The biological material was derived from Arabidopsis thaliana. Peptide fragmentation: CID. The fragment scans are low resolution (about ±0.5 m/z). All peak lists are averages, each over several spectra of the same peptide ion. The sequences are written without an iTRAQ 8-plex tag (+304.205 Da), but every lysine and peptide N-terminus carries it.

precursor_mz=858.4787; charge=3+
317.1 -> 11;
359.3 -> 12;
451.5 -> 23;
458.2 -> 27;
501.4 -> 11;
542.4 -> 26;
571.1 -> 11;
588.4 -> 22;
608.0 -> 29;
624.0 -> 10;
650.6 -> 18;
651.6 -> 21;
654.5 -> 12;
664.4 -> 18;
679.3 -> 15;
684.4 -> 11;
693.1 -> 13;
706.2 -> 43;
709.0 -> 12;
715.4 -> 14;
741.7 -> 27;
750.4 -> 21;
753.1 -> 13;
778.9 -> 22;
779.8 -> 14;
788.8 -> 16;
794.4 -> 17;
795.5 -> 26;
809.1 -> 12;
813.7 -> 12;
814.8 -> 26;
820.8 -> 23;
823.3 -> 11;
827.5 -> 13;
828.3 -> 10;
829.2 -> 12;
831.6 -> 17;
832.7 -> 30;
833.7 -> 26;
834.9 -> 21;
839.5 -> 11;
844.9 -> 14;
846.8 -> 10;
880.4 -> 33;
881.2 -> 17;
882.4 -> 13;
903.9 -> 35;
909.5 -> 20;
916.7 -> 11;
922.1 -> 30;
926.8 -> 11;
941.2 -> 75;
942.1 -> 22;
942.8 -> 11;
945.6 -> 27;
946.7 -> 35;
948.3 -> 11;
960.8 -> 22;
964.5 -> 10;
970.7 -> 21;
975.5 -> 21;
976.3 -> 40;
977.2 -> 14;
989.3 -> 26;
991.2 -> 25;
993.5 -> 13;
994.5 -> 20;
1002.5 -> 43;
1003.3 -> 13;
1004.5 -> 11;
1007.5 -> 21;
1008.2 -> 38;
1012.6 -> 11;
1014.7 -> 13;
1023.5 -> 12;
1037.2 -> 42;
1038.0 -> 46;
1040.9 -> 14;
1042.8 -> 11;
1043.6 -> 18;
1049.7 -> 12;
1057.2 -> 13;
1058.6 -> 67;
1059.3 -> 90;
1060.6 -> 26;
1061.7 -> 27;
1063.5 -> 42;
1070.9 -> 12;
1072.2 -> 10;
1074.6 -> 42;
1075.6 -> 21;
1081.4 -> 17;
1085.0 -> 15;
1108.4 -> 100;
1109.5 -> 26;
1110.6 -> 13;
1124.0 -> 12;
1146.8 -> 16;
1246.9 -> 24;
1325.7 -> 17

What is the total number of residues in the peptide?
Length: 21 residues.

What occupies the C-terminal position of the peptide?
R = arginine.

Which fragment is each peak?
m/z 359.3: y3+ +PSR
m/z 458.2: y4+ +V
m/z 684.4: y6+ +II
m/z 831.6: y7+ +F
m/z 1074.6: y10+ +GAD
m/z 1246.9: y12+ +TA
m/z 624.0: y12++
m/z 1061.7: y20++
m/z 542.4: b7++
m/z 608.0: b8++ +M
m/z 750.4: b11++ +ITA
m/z 778.9: b12++ +G
m/z 945.6: b15++ +ADF
m/z 1002.5: b16++ +I
m/z 1058.6: b17++ +I
m/z 1108.4: b18++ +V
m/z 706.2: b10-H2O++
m/z 814.8: y15++ or b13++
m/z 946.7: y8+ or b6+
m/z 1075.6: y10+ isotope

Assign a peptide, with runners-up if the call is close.
  FNVPLAHMITAGADFIIVPSR	0.99

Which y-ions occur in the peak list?
y3, y4, y6, y7, y10, y12 and y20.

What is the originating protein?
Granule-bound starch synthase 1, chloroplastic/amyloplastic (GBSS1, Q9MAQ0), residues 464 to 484.